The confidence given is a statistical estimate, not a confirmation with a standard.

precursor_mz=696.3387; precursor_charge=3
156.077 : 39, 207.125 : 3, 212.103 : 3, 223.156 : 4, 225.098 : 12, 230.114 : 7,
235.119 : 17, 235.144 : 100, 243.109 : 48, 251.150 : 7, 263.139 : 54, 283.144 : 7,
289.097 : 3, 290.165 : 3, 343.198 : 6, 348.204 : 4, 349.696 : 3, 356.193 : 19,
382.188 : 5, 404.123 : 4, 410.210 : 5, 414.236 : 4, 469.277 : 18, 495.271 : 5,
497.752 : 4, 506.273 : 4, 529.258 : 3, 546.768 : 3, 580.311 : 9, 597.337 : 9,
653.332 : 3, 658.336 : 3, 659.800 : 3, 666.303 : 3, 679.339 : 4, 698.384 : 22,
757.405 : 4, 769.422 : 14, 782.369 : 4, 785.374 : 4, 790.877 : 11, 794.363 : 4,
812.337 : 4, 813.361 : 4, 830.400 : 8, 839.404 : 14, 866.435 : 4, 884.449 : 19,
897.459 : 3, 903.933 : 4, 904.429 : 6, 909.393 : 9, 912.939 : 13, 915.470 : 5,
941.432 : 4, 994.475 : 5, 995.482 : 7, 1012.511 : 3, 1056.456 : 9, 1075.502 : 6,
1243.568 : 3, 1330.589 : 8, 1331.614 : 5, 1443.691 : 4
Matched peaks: 156.077 y1 +H, 243.109 y2 +S, 356.193 y3 +L, 469.277 y4 +L, 235.144 y4++, 597.337 y5 +Q, 698.384 y6 +T, 349.696 y6++, 769.422 y7 +A, 884.449 y8 +D, 1012.511 y9 +Q, 1243.568 y11 +AC[+57.0215], 1443.691 y13 +LS, 790.877 y14++ +H, 839.404 y15++ +P, 912.939 y16++ +F, 994.475 y17++ +Y, 263.139 b2 +VY, 410.210 b3 +F, 757.405 b6 +PHL, 915.470 b8 +SA, 1075.502 b9 +C[+57.0215], 659.800 b11++ +QD, 225.098 y2-H2O, 580.311 y5-NH3, 290.165 y5-H2O++, 866.435 y8-H2O, 995.482 y9-NH3, 497.752 y9-H2O++, 782.369 y14-NH3++, 830.400 y15-H2O++, 903.933 y16-H2O++, 904.429 y16-NH3++, 897.459 b8-H2O, 207.125 int. PH-CO, 212.103 int. TQ-H2O, 223.156 int. HL-CO, 230.114 int. TQ, 235.119 int. PH, 251.150 int. HL, 289.097 int. C[+57.0215]Q, 343.198 int. TQL, 348.204 int. PHL, 382.188 int. FPH, 404.123 int. C[+57.0215]QD, 414.236 int. ATQL, 495.271 int. FPHL, 506.273 int. PHLSA, 666.303 int. PHLSAC[+57.0215]
Candidates, best first:
1. VYFPHLSAC[+57.0215]QDATQLLSH, probability 0.99
Formula: C93H139N25O28S; Precursor error: +0.0 ppm; Explained intensity: 88%; From protein: Hemoglobin subunit mu (HBM, Q6B0K9); Organism: Homo sapiens

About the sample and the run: Source organism: Homo sapiens. Conditions of this sample: material: cord blood-derived erythroid cells; fraction: SCX fraction 4; method: Q Exactive, label-free. The fragments were produced by HCD.